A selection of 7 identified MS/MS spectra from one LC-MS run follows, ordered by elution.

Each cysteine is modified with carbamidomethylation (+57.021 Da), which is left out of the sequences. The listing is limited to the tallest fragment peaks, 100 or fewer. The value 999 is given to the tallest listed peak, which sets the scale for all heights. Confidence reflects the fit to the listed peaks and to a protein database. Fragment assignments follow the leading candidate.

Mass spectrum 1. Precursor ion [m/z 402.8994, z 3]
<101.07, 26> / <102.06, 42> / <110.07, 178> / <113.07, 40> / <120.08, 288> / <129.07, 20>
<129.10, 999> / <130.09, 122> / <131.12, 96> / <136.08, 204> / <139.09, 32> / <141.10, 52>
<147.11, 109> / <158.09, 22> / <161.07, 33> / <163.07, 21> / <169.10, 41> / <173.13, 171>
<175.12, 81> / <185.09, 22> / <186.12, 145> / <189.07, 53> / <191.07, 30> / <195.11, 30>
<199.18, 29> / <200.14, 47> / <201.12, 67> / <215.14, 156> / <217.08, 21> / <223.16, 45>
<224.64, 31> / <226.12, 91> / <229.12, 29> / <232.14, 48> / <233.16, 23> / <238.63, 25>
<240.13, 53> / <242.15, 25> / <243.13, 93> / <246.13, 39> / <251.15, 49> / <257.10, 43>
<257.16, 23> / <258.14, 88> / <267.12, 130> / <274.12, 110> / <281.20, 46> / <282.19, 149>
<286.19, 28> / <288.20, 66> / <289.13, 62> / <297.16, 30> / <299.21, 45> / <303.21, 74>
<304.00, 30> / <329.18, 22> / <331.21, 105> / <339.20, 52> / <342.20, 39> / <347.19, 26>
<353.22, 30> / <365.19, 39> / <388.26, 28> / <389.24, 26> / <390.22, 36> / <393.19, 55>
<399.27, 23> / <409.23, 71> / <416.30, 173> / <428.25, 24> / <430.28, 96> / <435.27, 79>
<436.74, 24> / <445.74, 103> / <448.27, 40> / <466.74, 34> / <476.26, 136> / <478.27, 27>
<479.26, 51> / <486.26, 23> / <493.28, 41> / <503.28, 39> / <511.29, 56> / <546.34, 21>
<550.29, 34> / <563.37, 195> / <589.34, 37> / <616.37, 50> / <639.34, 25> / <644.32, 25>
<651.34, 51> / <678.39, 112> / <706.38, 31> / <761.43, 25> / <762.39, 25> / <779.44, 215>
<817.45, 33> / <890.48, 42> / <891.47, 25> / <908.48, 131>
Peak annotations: 147.11 (y1) | 303.21 (y2) | 416.30 (y3) | 563.37 (y4) | 282.19 (y4²⁺) | 678.39 (y5) | 779.44 (y6) | 390.22 (y6²⁺) | 908.48 (y7) | 511.29 (y8²⁺) | 186.12 (b2) | 299.21 (b3) | 428.25 (b4) | 644.32 (b6) | 129.10 (y1-H2O) | 130.09 (y1-NH3) | 286.19 (y2-NH3) | 399.27 (y3-NH3) | 200.14 (y3-NH3²⁺) | 546.34 (y4-NH3) | 761.43 (y6-H2O) | 890.48 (y7-H2O) | 445.74 (y7-H2O²⁺) | 169.10 (b2-NH3) | 281.20 (b3-H2O) | 141.10 (b3-H2O²⁺) | 102.06 (imm. E) | 120.08 (imm. F)
Peptide: GKIETDFLRK - confident, 99%
Chemical formula: C54H91N15O16
Protein: site-specific DNA-methyltransferase (adenine-specific) (HCBAA847_1430, A0AAI8MMX6)

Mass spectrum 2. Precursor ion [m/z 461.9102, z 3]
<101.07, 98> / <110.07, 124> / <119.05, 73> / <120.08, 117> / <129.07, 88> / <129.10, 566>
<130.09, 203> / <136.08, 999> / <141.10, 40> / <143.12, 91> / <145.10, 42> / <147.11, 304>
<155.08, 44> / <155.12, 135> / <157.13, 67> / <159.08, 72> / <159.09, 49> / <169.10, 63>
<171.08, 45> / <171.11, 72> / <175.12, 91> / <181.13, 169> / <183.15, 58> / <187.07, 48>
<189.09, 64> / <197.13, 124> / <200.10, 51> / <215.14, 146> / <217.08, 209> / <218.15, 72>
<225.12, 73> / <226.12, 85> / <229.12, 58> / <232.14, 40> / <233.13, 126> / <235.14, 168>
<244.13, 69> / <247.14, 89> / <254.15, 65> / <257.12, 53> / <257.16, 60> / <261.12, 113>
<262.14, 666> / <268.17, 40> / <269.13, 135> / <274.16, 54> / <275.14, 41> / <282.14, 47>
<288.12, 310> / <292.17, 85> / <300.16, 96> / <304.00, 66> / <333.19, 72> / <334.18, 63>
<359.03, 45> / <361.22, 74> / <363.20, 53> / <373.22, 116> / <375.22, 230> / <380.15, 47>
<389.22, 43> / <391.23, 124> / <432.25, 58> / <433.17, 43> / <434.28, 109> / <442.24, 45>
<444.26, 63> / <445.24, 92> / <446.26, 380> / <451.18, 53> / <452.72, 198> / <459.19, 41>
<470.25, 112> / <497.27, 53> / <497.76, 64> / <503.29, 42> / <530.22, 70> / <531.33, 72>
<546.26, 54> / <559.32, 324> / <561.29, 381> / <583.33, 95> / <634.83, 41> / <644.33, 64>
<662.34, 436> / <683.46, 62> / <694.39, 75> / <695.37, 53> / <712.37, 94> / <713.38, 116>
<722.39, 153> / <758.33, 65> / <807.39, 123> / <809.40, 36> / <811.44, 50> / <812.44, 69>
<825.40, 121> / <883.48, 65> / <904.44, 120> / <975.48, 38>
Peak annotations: 147.11 (y1) | 262.14 (y2) | 375.22 (y3) | 446.26 (y4) | 561.29 (y5) | 662.34 (y6) | 825.40 (y7) | 292.17 (b2) | 391.23 (b3) | 559.32 (b5) | 722.39 (b6) | 129.10 (y1-H2O) | 130.09 (y1-NH3) | 244.13 (y2-H2O) | 644.33 (y6-H2O) | 807.39 (y7-H2O) | 904.44 (y8-H2O) | 452.72 (y8-H2O²⁺) | 975.48 (y9-H2O) | 274.16 (b2-H2O) | 275.14 (b2-NH3) | 373.22 (b3-H2O) | 444.26 (b4-H2O) | 445.24 (b4-NH3) | 531.33 (a5) | 694.39 (a6) | 141.10 (internal AP-CO) | 143.12 (internal VA-CO) | 159.08 (internal DA-CO) | 169.10 (internal AP) | 171.11 (internal VA) | 187.07 (internal DA) | 189.09 (internal TD-CO) | 217.08 (internal TD) | 229.12 (internal ID) | 233.13 (internal PY-CO) | 261.12 (internal PY) | 268.17 (internal VAP) | 288.12 (internal TDA) | 300.16 (internal DAI) | 380.15 (internal YTD) | 451.18 (internal YTDA) | 136.08 (imm. Y)
Peptide: KYVAPYTDAIDK - confident, 99%
Chemical formula: C64H98N14O20
Protein: Acyl-CoA dehydrogenase (HCBAA847_0506, A0AAI8QGJ6)

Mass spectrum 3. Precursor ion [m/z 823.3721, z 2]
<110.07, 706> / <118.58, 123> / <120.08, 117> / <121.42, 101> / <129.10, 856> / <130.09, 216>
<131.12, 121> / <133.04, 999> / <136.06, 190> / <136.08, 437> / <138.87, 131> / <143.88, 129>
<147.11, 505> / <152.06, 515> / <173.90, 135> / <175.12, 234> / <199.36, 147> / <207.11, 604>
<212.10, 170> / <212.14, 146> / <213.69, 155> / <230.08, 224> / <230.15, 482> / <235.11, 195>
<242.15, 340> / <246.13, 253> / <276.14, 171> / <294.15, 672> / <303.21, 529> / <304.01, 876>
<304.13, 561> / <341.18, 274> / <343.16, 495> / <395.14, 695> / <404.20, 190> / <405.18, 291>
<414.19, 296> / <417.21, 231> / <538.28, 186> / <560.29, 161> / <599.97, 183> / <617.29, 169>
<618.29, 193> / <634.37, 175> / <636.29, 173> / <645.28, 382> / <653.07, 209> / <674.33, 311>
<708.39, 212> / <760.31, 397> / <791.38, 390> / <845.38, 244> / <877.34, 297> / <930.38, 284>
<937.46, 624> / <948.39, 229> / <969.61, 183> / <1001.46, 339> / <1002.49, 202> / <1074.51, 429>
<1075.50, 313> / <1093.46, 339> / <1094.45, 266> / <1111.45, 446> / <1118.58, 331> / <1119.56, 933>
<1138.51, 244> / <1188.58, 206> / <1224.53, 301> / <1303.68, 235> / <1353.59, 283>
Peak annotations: 147.11 (y1) | 294.15 (y2) | 1001.46 (y8) | 1138.51 (y9) | 235.11 (b2) | 395.14 (b3) | 645.28 (b5) | 760.31 (b6) | 948.39 (b8) | 1111.45 (b9) | 1224.53 (b10) | 129.10 (y1-H2O) | 130.09 (y1-NH3) | 230.15 (y2-CH4SO) | 276.14 (y2-H2O) | 404.20 (y3-H2O) | 405.18 (y3-NH3) | 937.46 (y8-CH4SO) | 930.38 (b8-H2O) | 207.11 (a2) | 617.29 (a5) | 110.07 (imm. H) | 120.08 (imm. F) | 133.04 (imm. C(cam)) | 136.08 (imm. Y)
Peptide: SFCLHDSTYLQM(ox)K - confident, 99%
Chemical formula: C71H108N18O23S2
Protein: Beta-ketoacyl-[acyl-carrier-protein] synthase III (fabH, A0AAI8QI15)

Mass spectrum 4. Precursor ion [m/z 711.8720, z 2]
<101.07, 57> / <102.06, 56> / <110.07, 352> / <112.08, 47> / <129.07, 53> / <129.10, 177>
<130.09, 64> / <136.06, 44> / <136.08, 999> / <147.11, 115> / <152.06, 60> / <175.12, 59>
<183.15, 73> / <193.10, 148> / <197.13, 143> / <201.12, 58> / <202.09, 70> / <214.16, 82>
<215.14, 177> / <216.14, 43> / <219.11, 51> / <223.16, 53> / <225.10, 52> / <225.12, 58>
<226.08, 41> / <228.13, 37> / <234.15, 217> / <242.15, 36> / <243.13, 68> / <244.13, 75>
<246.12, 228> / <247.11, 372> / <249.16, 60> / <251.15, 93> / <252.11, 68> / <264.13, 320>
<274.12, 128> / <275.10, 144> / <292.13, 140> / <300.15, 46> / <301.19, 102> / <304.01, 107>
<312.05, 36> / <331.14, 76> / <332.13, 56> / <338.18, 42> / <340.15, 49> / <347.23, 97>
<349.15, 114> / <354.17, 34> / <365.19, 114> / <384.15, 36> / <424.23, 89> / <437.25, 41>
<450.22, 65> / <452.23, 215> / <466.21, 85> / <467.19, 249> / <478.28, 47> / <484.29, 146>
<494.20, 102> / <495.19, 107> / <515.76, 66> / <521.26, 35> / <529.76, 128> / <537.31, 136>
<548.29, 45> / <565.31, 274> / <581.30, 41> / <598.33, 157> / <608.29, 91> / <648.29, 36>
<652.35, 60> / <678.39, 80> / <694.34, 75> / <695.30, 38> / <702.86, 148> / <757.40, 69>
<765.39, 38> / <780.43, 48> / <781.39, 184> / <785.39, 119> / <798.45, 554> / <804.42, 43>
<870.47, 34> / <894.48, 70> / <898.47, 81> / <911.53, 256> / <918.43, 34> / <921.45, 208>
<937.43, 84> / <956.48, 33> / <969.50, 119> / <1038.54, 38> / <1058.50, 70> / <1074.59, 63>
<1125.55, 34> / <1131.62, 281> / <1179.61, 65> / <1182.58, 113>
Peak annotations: 147.11 (y1) | 234.15 (y2) | 347.23 (y3) | 484.29 (y4) | 598.33 (y5) | 798.45 (y7) | 911.53 (y8) | 1074.59 (y9) | 1131.62 (y10) | 292.13 (b2) | 349.15 (b3) | 129.10 (y1-H2O) | 130.09 (y1-NH3) | 216.14 (y2-H2O) | 274.12 (b2-H2O) | 275.10 (b2-NH3) | 331.14 (b3-H2O) | 332.13 (b3-NH3) | 494.20 (b4-H2O) | 495.19 (b4-NH3) | 695.30 (b6-NH3) | 921.45 (b8-H2O) | 1058.50 (b9-H2O) | 529.76 (b9-H2O²⁺) | 101.07 (a1) | 264.13 (a2) | 702.86 (prec-H2O²⁺) | 201.12 (internal IS) | 223.16 (internal HI-CO) | 228.13 (internal LN) | 251.15 (internal HI) | 252.11 (internal NH) | 338.18 (internal HIS) | 365.19 (internal LNH) | 384.15 (internal YGY) | 452.23 (internal SLNH) | 478.28 (internal LNHI) | 110.07 (imm. H) | 136.08 (imm. Y)
Peptide: QYGYISLNHISK - confident, 99%
Chemical formula: C65H99N17O19
Protein: SH3 domain protein (HCBAA847_2249, A0AAI8QI53)

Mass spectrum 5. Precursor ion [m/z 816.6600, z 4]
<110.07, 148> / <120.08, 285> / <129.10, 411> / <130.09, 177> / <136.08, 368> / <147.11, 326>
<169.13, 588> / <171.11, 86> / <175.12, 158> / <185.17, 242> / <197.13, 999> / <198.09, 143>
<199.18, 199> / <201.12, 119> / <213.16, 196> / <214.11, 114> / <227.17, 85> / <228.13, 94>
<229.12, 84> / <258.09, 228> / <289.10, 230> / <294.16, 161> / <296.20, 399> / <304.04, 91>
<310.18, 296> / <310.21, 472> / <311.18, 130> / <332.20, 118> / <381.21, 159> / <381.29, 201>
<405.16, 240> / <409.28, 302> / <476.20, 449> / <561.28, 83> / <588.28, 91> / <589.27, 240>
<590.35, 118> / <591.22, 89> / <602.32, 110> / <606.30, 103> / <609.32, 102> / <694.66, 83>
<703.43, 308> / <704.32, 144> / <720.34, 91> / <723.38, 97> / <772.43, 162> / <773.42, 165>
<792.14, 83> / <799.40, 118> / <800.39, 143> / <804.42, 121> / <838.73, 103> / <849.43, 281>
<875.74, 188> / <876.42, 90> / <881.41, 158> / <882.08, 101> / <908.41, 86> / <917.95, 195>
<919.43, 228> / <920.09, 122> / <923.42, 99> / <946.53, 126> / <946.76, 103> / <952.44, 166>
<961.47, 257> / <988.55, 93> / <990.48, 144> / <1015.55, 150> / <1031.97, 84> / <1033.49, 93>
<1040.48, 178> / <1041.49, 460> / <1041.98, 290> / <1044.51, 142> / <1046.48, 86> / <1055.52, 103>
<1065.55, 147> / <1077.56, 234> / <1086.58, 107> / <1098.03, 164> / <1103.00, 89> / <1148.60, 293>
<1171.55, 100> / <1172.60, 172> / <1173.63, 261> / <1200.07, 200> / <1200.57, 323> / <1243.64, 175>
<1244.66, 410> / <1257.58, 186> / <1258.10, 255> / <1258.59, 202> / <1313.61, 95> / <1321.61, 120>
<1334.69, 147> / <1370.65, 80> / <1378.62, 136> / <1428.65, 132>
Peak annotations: 147.11 (y1) | 310.18 (y2) | 381.21 (y3) | 609.32 (y5) | 1055.52 (y9) | 606.30 (y10²⁺) | 849.43 (y15²⁺) | 917.95 (y16²⁺) | 961.47 (y17²⁺) | 1041.49 (y18²⁺) | 694.66 (y18³⁺) | 1098.03 (y19²⁺) | 1171.55 (y20²⁺) | 1200.07 (y21²⁺) | 800.39 (y21³⁺) | 1257.58 (y22²⁺) | 838.73 (y22³⁺) | 1321.61 (y23²⁺) | 881.41 (y23³⁺) | 1378.62 (y24²⁺) | 919.43 (y24³⁺) | 952.44 (y25³⁺) | 197.13 (b2) | 296.20 (b3) | 409.28 (b4) | 129.10 (y1-H2O) | 130.09 (y1-NH3) | 169.13 (a2) | 381.29 (a4) | 310.21 (internal PVI) | 110.07 (imm. H) | 120.08 (imm. F) | 136.08 (imm. Y) | 1200.57 (y21²⁺ iso1)
Peptide: VPVIVNQDGFICSHTAQSVRPFSDEVAYK - confident, 99%
Chemical formula: C145H223N39O45S
Protein: Pyruvate flavodoxin oxidoreductase subunit alpha (porA, A0AAI8MHN1)

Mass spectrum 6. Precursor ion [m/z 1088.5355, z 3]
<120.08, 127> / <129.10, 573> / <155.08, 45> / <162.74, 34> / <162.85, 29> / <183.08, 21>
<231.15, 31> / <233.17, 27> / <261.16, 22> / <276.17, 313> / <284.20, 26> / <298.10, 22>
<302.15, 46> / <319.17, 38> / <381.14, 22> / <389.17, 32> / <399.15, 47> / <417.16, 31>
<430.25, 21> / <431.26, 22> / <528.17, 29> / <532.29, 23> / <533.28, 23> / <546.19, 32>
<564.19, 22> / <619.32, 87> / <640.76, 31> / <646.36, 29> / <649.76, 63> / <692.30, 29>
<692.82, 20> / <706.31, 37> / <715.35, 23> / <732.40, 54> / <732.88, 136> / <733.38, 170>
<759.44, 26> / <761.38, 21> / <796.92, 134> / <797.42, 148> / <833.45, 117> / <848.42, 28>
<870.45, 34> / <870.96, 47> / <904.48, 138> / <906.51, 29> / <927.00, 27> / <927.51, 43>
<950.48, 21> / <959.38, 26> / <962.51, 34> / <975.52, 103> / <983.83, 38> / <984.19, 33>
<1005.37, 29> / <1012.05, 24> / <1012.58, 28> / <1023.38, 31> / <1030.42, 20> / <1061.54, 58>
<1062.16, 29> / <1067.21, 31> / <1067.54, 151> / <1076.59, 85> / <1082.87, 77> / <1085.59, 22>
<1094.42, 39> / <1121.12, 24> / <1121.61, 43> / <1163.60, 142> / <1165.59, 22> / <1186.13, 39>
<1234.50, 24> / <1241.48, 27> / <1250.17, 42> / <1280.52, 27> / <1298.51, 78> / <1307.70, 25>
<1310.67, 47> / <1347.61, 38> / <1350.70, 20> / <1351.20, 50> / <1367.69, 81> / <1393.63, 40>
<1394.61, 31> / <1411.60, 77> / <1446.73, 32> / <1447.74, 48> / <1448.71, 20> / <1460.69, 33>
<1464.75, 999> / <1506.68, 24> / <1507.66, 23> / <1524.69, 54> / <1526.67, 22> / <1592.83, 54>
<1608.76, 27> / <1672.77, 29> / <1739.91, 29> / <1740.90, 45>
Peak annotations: 319.17 (y3) | 532.29 (y5) | 619.32 (y6) | 732.40 (y7) | 833.45 (y8) | 904.48 (y9) | 975.52 (y10) | 1163.60 (y12) | 1310.67 (y13) | 1367.69 (y14) | 1464.75 (y15) | 732.88 (y15²⁺) | 1592.83 (y16) | 796.92 (y16²⁺) | 1739.91 (y17) | 870.45 (y17²⁺) | 927.00 (y18²⁺) | 1012.05 (y20²⁺) | 1085.59 (y21²⁺) | 1350.70 (y26²⁺) | 417.16 (b4) | 564.19 (b5) | 1023.38 (b9) | 1094.42 (b10) | 1241.48 (b11) | 1298.51 (b12) | 649.76 (b12²⁺) | 1411.60 (b13) | 706.31 (b13²⁺) | 1524.69 (b14) | 302.15 (y3-NH3) | 1446.73 (y15-H2O) | 183.08 (b2-H2O) | 298.10 (b3-H2O) | 399.15 (b4-H2O) | 546.19 (b5-H2O) | 1030.42 (b10-CH4SO) | 1280.52 (b12-H2O) | 640.76 (b12-H2O²⁺) | 1347.61 (b13-CH4SO) | 1460.69 (b14-CH4SO) | 1506.68 (b14-H2O) | 1507.66 (b14-NH3) | 1082.87 (prec-NH3³⁺) | 155.08 (internal PG) | 233.17 (internal IF-CO) | 261.16 (internal IF) | 276.17 (internal FK) | 284.20 (internal GII) | 430.25 (internal FKPG) | 431.26 (internal FGII) | 120.08 (imm. F) | 733.38 (y15²⁺ iso1) | 797.42 (y16²⁺ iso1) | 870.96 (y17²⁺ iso1) | 927.51 (y18²⁺ iso1) | 1351.20 (y26²⁺ iso1) | 1447.74 (y15-H2O iso1)
Peptide: EADTM(ox)SDKEAFGIIFKPGFSTAATISNVSGR - confident, 99%
Chemical formula: C142H223N37O49S
Protein: histidine kinase (cheA, A0AAI8QHY6)

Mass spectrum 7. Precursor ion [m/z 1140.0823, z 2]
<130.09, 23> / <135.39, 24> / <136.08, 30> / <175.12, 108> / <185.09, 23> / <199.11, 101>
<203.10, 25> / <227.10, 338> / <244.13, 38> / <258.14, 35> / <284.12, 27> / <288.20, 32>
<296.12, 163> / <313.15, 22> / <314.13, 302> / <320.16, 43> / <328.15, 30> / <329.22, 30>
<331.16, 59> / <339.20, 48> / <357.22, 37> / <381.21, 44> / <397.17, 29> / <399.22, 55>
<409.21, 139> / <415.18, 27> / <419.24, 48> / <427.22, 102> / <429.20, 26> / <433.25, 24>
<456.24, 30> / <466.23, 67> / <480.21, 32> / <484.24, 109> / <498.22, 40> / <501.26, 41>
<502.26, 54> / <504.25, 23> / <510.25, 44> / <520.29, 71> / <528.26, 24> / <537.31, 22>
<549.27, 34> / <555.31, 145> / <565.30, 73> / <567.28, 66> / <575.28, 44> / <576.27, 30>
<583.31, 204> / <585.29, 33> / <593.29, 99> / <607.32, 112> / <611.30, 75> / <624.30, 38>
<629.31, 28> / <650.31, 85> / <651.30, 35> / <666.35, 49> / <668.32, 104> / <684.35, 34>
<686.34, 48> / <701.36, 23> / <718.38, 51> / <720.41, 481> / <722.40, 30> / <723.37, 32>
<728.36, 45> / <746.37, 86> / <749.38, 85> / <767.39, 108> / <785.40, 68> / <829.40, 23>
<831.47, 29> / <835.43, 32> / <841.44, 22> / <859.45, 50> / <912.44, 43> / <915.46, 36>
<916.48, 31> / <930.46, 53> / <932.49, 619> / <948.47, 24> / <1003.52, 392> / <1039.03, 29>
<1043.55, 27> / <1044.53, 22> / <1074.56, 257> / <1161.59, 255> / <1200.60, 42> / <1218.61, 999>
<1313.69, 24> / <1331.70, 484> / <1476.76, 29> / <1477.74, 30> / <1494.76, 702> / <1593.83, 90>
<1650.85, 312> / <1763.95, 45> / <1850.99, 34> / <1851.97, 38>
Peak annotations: 175.12 (y1) | 288.20 (y2) | 419.24 (y3) | 520.29 (y4) | 607.32 (y5) | 720.41 (y6) | 835.43 (y7) | 932.49 (y8) | 1003.52 (y9) | 1074.56 (y10) | 1161.59 (y11) | 1218.61 (y12) | 1331.70 (y13) | 666.35 (y13²⁺) | 1494.76 (y14) | 1593.83 (y15) | 1650.85 (y16) | 1763.95 (y17) | 1039.03 (y20²⁺) | 203.10 (b2) | 429.20 (b4) | 629.31 (b6) | 686.34 (b7) | 785.40 (b8) | 948.47 (b9) | 915.46 (y8-NH3) | 1200.60 (y12-H2O) | 1313.69 (y13-H2O) | 1476.76 (y14-H2O) | 1477.74 (y14-NH3) | 185.09 (b2-H2O) | 498.22 (b5-H2O) | 611.30 (b6-H2O) | 668.32 (b7-H2O) | 767.39 (b8-H2O) | 930.46 (b9-H2O) | 1043.55 (b10-H2O) | 199.11 (internal TP) | 227.10 (internal PE) | 258.14 (internal SLG) | 284.12 (internal APD) | 296.12 (internal PES-H2O) | 314.13 (internal PES) | 320.16 (internal GVY) | 328.15 (internal TPE) | 415.18 (internal TPES) | 427.22 (internal PESL) | 484.24 (internal PESLG) | 583.31 (internal PESLGV) | 136.08 (imm. Y)
Peptide: TTPESLGVYLGSAAPDLSTMIR - confident, 99%
Chemical formula: C99H163N25O34S

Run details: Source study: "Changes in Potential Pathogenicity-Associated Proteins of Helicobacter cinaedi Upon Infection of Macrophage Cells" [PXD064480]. The sample material stems from Helicobacter cinaedi CCUG 18818 = ATCC BAA-847. Proteome of Helicobacter cinaedi strain BAA-847 was profiled under standard culture conditions and after 24 h infection of M1-type macrophages derived from donor blood, to find proteins linked to pathogenicity and foam cell formation. Conditions of this sample: strain: ATCC BAA-847. Cleaved with trypsin. Measured on Q Exactive HF.